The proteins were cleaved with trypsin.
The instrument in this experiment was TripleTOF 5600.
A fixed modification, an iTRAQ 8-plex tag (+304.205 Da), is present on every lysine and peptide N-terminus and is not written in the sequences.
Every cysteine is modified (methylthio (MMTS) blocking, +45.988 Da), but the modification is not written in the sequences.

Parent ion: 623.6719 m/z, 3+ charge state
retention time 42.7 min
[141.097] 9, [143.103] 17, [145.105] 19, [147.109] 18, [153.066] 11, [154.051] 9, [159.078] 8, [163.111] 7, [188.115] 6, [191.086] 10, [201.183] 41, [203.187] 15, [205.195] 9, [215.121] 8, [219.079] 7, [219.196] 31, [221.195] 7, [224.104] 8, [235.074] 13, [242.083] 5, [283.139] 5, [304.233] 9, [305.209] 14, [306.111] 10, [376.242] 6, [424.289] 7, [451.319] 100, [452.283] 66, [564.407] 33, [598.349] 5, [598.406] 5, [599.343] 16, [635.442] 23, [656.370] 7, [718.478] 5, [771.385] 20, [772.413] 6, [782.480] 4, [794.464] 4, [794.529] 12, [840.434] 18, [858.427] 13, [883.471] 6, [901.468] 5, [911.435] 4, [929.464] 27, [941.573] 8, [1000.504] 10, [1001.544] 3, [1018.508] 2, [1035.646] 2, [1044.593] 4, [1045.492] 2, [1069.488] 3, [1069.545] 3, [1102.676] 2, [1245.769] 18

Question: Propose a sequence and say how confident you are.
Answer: FFGDSAASM[Oxidation]AIK (confidence 99%)

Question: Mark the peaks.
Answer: y(1) = 451.319, y(2) = 564.407, y(3) = 635.442, y(4) = 782.480, b(1) = 452.283, b(2) = 599.343, b(3) = 656.370, b(4) = 771.385, b(5) = 858.427, b(6) = 929.464, b(7) = 1000.504, y(4)-CH4SO = 718.478, b(5)-H2O = 840.434, b(8)-H2O = 1069.545, a(1) = 424.289, a(6) = 901.468, internal SA = 159.078, internal M[Oxidation]A-CO = 191.086, internal M[Oxidation]A = 219.079, internal SM[Oxidation] = 235.074, internal ASM[Oxidation] = 306.111

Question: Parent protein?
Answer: Hypoxia up-regulated protein 1 (HYOU1, Q9Y4L1), residues 80 to 91.

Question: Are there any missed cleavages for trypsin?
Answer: None were missed.

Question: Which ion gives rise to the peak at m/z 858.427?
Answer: The peak at m/z 858.427 comes from b(5), that is, the first 5 residues (FFGDS), charge 1+.

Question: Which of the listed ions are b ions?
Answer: b1, b2, b3, b4, b5, b6 and b7.